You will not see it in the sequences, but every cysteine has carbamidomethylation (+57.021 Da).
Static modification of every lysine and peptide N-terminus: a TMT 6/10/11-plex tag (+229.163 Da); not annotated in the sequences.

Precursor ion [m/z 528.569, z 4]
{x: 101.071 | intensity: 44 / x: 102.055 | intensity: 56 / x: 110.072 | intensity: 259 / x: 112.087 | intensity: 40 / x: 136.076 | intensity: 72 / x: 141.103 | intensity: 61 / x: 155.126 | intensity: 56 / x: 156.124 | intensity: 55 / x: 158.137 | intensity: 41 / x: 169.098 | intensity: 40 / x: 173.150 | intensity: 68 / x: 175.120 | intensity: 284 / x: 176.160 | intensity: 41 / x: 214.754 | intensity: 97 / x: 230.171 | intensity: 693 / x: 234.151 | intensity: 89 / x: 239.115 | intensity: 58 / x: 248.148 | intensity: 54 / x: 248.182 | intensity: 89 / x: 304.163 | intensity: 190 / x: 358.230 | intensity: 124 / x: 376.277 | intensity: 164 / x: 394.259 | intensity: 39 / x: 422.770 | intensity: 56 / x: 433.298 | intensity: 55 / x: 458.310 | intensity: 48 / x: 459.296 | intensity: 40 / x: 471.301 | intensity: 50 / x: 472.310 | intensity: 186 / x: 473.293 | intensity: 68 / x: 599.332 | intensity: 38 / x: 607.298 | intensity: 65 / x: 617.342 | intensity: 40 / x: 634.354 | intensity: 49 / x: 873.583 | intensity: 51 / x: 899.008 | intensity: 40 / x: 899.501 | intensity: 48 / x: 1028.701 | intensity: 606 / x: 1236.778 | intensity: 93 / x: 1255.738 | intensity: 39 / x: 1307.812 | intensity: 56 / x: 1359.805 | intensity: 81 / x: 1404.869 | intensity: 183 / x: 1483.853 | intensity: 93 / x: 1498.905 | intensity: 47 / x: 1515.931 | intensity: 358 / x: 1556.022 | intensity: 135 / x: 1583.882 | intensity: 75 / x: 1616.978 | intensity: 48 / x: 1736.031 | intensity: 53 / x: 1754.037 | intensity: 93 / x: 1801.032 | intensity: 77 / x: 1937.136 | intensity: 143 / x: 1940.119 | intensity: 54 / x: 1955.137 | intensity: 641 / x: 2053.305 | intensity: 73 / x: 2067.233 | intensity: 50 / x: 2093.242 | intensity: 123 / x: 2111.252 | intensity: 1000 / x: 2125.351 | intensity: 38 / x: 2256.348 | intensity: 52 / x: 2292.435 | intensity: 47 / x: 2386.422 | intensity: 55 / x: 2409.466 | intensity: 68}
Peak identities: 175.120: y1 +R; 304.163: y2 +E; 1515.931: y9; 1616.978: y10 +T; 1754.037: y11 +H; 358.230: b1 +Q; 248.148: b2 2+ +H; 1937.136: b11; 1498.905: y9-NH3; 1736.031: y11-H2O; 2111.252: prec; 101.071: Imm-Q; 102.055: Imm-E; 110.072: Imm-H; 112.087: Imm-R-NH3; 230.171: tag ion
Likeliest peptide: QHTPSLKKAEER
Chance of being right: 0.90
Mods: only the fixed ones; Theoretical neutral mass: 2110.2467 Da; Share of listed intensity explained: 44%; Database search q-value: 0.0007; Order not fixed by the main ion series: P4-E10

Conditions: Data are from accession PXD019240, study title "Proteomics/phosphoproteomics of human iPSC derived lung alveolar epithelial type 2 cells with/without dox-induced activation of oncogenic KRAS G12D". The material is from Homo sapiens. Sample details: strain: iPSC line with NKX2-1 GFP and SFTPC tdTomato reporters; material: iPSC-derived alveolar epithelial type 2 cells; genotype: doxycycline-inducible KRAS G12D in AAVS1; extract: whole proteome; tmt mix: doxycycline vs vehicle. The proteins were cleaved with trypsin. The instrument in this experiment was Q Exactive HF-X. Multiply charged fragments may be listed at their singly charged m/z, since the data were charge-deconvoluted.